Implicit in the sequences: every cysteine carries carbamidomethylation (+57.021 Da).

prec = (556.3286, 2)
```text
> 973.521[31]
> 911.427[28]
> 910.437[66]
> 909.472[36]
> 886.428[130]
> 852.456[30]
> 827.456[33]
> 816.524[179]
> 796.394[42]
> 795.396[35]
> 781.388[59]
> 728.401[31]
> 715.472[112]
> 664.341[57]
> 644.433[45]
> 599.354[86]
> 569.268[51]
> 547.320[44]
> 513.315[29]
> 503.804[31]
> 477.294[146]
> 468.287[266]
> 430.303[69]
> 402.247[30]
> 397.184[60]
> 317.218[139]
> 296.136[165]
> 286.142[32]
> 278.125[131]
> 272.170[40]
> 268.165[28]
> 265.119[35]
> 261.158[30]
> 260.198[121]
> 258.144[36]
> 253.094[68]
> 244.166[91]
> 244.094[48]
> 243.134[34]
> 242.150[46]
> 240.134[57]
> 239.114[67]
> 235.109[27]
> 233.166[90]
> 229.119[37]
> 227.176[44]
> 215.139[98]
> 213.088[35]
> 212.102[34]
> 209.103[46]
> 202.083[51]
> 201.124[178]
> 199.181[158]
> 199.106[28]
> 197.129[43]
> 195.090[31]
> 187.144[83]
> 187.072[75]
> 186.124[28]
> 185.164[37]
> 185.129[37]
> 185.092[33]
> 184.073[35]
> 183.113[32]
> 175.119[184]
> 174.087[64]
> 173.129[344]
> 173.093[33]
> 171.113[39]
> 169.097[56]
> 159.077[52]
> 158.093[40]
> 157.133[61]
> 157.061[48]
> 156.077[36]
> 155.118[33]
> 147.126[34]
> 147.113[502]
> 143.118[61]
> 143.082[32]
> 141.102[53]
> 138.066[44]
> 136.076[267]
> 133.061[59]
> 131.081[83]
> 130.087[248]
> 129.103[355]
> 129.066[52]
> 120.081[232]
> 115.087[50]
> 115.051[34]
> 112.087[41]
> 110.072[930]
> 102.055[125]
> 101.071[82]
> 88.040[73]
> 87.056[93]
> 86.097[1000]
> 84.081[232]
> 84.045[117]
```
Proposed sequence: SAHTATLLGLK (prob. 0.99)
Formula: C49H86N14O15; Calculated monoisotopic mass: 1110.6397 Da; Precursor error: +2.6 ppm; Backbone bonds with an ion: 9 of 10; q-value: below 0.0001; Protein match: ATP-dependent 6-phosphofructokinase 1 (pfk-1.1, Q9TZL8); Neutral mass: 1110.643 Da
What each peak is: 84.081 immonium K-NH3; 86.097 immonium L/I; 110.072 immonium H; 129.103 y1-H2O+; 130.087 y1-NH3+; 131.081 a2+; 143.118 internal-LG-CO; 147.113 y1+; 159.077 b2+; 171.113 internal-LG; 173.093 internal-TA; 187.144 internal-TL-CO; 197.129 internal-TL-H2O; 199.181 internal-LL-CO; 209.103 internal-AH; 215.139 internal-TL; 227.176 internal-LL; 239.114 internal-HT; 260.198 y2+; 278.125 b3-H2O+; 296.136 b3+; 317.218 y3+; 397.184 b4+; 430.303 y4+; 468.287 y9-H2O++; 477.294 y9++; 503.804 y10-H2O++; 547.320 p-H2O++; 569.268 b6+; 644.433 y6+; 664.341 b7-H2O+; 715.472 y7+; 816.524 y8+; 852.456 b9+

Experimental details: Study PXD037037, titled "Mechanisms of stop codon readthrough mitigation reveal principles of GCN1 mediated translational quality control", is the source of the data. The study covers Caenorhabditis elegans and Homo sapiens. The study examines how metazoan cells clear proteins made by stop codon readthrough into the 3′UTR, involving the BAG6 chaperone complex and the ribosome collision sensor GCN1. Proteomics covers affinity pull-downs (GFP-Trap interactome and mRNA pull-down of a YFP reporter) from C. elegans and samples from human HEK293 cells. Digested with trypsin. Peptides were fragmented with HCD and the spectra were recorded on Q Exactive HF.